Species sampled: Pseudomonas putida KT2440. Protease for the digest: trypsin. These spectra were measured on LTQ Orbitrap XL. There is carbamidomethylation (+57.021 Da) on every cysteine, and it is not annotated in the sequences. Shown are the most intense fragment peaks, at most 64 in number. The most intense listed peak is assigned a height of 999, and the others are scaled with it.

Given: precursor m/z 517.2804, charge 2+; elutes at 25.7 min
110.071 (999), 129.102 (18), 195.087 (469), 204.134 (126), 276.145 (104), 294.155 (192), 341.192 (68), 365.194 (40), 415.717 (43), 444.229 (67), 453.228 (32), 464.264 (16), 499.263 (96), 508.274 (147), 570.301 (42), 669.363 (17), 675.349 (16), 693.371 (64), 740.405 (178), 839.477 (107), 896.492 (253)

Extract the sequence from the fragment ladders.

From precursor m/z 517.2804 and charge 2+, the neutral mass comes to 1032.546 Da.

y ladder, read from the C-terminal end, beginning with water plus a proton (19.018):
y2 204.134: +185.116 = possibly G + K (order not shown)
y3 341.192: +137.058 = H
y5 499.263: +158.071 = possibly A + S, or G + T (order not shown)
y6 570.301: +71.038 = A
y7 669.363: +99.062 = V
y8 740.405: +71.042 = A
y9 839.477: +99.072 = V
y10 896.492: +57.015 = G
Interval from the last y ion to the full peptide (MH+): 137.06 = H

b ladder from the N-terminus, baseline proton = 1.007:
b2 195.087: +194.080 = possibly G + H (order not shown)
b3 294.155: +99.068 = V
b4 365.194: +71.039 = A
b5 464.264: +99.070 = V
b? 693.371: +229.107 = possibly Q + T (order not shown)
Beyond the last b ion, up to the whole peptide (MH+, less water): 322.17 = a gap of unknown composition

So far the sequence reads HGVAVA[gap 158.071]H[gap 185.116], with masses in place of the unread parts.

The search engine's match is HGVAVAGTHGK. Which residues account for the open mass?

GT accounts for the 158.071 gap (calc. 158.069).
GK accounts for the 185.116 gap (calc. 185.116).
Whole peptide: calculated 1032.546 Da, measured 1032.546.

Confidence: very high, 99%
Ion assignments: 110.071 is immonium H | 129.102 is y1-18 | 195.087 is b2 | 204.134 is y2 | 276.145 is b3-18 | 294.155 is b3 | 341.192 is y3 | 365.194 is b4 | 415.717 is b9^2 | 444.229 is b10^2 | 464.264 is b5 | 499.263 is y5 | 508.274 is precursor-18^2 | 570.301 is y6 | 669.363 is y7 | 675.349 is b8-18 | 693.371 is b8 | 740.405 is y8 | 839.477 is y9 | 896.492 is y10